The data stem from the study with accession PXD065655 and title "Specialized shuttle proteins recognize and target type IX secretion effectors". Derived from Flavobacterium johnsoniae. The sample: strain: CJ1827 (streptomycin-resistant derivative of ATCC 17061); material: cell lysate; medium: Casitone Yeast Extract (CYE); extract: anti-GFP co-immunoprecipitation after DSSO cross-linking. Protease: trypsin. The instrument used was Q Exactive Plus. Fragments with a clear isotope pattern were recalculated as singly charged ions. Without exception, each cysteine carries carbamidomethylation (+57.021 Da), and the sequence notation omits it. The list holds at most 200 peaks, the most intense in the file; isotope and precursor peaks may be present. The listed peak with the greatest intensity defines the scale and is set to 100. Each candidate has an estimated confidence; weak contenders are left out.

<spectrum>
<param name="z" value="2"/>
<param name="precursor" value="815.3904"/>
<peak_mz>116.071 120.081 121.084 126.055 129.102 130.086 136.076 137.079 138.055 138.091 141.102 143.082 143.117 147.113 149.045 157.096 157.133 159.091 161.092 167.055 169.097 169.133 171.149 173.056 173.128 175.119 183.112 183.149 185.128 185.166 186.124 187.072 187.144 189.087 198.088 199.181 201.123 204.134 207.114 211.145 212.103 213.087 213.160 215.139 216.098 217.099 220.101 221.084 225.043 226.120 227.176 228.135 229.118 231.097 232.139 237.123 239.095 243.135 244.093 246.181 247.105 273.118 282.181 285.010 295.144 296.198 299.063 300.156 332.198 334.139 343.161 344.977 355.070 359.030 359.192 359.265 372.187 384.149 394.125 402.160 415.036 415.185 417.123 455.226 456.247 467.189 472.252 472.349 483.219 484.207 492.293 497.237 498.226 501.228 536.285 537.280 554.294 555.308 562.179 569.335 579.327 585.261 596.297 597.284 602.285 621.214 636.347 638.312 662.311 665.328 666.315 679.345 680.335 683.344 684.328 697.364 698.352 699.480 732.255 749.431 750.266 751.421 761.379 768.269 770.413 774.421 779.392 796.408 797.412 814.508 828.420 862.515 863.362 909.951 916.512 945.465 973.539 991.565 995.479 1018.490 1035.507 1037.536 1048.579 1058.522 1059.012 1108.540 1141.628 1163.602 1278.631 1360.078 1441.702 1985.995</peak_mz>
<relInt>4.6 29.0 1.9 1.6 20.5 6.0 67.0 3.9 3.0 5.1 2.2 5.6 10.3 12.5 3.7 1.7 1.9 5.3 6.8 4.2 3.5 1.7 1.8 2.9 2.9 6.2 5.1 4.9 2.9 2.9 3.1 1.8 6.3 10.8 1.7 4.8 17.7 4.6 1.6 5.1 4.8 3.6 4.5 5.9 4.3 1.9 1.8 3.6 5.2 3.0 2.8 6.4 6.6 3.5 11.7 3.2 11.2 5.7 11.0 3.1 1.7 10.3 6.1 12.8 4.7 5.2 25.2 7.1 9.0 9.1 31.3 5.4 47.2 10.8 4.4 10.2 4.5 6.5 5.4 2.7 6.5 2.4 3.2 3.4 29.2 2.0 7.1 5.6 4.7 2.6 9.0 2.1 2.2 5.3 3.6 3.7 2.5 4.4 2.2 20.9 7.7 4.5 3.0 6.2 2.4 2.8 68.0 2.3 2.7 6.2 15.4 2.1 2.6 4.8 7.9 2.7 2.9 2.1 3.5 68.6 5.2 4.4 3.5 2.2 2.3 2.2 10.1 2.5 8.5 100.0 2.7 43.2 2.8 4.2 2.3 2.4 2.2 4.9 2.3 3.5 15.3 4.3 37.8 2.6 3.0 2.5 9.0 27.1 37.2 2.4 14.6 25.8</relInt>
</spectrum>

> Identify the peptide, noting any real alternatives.
STYDDGEILGSFIGR, 99%

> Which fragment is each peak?
120.08: Imm-F
121.08: Imm-F isotope
136.08: Imm-Y
137.08: Imm-Y isotope
161.09: a2
173.06: int(DG)
175.12: y1
187.07: int(GE)
189.09: b2
199.18: int(IL-CO)
215.14: int(EI-CO)
227.18: int(IL)
232.14: y2
243.14: int(EI)
300.16: int(GEI)
334.14: b3-H2O
394.13: int(YDD)
415.19: int(DGEI)
417.12: int(DDGE)
492.29: y4
579.33: y5
621.21: b6-H2O
636.35: y6
749.43: y7
750.27: b7-H2O
768.27: b7
862.52: y8
973.54: y9-H2O
991.57: y9
1048.58: y10
1163.60: y11
1278.63: y12
1441.70: y13